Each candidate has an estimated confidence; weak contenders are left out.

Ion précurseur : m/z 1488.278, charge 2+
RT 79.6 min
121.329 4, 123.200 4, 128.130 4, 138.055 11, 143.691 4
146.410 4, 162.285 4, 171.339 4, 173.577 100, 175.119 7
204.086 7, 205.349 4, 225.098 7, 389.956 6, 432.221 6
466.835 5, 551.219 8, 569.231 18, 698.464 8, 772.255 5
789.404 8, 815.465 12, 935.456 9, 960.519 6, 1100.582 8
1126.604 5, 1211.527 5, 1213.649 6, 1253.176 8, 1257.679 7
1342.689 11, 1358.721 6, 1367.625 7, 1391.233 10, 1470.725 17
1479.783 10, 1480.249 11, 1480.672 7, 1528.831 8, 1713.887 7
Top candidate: SHNTEPGLVLTLGQGDVGQLGLGESVLER
Posterior probability: 90%
Modified residues: none | Calculated monoisotopic mass: 2974.5360 Da | Bonds covered: 7 of 28 | Order taken from the database: S1-H2, N3-E5, P6-V9, L10-L12, G13-V17, G18-L22, G23-E28
Peaks accounted for: b5 569.231, precursor-NH3^2 1479.783, b9 935.456, y7 789.404, b5-H2O 551.219, y1 175.119, y17 1713.887, b2 225.098, y12 1257.679

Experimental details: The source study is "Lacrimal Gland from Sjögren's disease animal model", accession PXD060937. Sample: Mus musculus. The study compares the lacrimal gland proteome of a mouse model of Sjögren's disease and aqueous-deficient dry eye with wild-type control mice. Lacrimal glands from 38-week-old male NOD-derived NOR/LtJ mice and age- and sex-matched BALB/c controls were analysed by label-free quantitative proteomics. The protease used was trypsin. Instrument used: Orbitrap Fusion ETD. Fragmentation used: HCD.